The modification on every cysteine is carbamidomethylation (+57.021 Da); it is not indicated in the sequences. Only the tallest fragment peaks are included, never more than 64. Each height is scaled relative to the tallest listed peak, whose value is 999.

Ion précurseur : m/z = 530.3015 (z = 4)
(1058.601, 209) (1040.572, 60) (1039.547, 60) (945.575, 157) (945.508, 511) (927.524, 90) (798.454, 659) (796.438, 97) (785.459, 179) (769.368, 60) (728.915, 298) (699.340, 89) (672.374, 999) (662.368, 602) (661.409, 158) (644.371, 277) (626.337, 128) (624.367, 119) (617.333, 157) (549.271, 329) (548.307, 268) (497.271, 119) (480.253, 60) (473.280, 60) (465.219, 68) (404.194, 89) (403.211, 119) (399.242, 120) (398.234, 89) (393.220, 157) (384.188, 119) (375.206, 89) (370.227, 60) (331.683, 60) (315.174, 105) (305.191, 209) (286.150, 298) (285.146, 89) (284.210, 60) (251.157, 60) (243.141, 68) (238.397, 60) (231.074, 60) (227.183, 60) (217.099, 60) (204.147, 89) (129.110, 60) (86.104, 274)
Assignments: 548.31 y6, 798.45 y8 +HI, 1058.60 y10 +LF, 672.37 y13^2 +GDL, 728.92 y14^2 +L, 785.46 y15^2 +L, 549.27 b5, 644.37 y7-NH3, 217.10 b2-H2O
Interpretation: FSSVQLLGDLLFHISGVTGK
Probability correct: 0.90
PTMs: none
Calculated monoisotopic mass: 2117.1521 Da
Precursor error: +11.7 ppm
From protein: Stalled ribosome sensor GCN1 (GCN1, Q92616)
Position in protein: 1833-1852
Protein's organism: Homo sapiens
Neutral mass: 2117.177 Da

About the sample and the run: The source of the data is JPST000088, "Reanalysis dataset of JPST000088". Sample source (organism): Homo sapiens. The proteins underwent trypsin digestion. Data acquired on TripleTOF 5600.